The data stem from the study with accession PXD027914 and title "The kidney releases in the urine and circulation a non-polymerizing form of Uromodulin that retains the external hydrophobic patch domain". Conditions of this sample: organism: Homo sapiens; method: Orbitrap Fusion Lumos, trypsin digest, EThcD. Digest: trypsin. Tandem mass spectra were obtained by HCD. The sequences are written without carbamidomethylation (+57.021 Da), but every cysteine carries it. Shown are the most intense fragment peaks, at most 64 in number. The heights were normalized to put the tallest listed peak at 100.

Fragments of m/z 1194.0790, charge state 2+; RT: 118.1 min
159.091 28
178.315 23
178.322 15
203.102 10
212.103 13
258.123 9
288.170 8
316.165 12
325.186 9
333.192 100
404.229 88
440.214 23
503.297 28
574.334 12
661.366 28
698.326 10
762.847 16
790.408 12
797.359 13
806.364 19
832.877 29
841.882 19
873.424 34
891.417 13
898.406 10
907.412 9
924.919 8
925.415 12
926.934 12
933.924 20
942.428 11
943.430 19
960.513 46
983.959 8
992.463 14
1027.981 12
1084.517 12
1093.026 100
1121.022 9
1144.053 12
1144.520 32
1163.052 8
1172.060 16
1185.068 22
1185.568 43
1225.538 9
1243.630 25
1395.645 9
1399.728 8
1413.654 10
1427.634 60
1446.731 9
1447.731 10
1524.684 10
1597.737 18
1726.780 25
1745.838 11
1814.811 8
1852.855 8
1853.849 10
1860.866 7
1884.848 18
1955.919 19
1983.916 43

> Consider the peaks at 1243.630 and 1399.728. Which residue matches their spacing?
The spacing of 156.098 matches arginine (R), whose residue mass is 156.101.

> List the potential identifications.
TTPNLDCWRPADAVESAVAWK
Reliability: 99%

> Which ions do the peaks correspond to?
333.192 = y2, 404.229 = y3, 503.297 = y4, 574.334 = y5, 661.366 = y6, 790.408 = y7, 960.513 = y9, 1243.630 = y12, 1399.728 = y13, 1745.838 = y15, 873.424 = y15(2+), 1860.866 = y16, 1093.026 = y19(2+), 203.102 = b2, 1144.520 = b9, 1427.634 = b12, 1597.737 = b14, 1726.780 = b15, 907.412 = b16(2+), 1884.848 = b17, 1983.916 = b18, 992.463 = b18(2+), 1027.981 = b19(2+), 1121.022 = b20(2+), 316.165 = y2-NH3, 1084.517 = y19-NH3(2+), 898.406 = b16-H2O(2+), 933.924 = b17-H2O(2+), 983.959 = b18-NH3(2+), 1955.919 = a18, 1185.068 = precursor-H2O(2+), 1185.568 = precursor-NH3(2+), 212.103 = PN internal, 258.123 = AW internal, 325.186 = PNL internal, 440.214 = PNLD internal, 159.091 = immonium W

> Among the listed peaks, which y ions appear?
y2, y3, y4, y5, y6, y7, y9, y12, y13, y15, y16 and y19.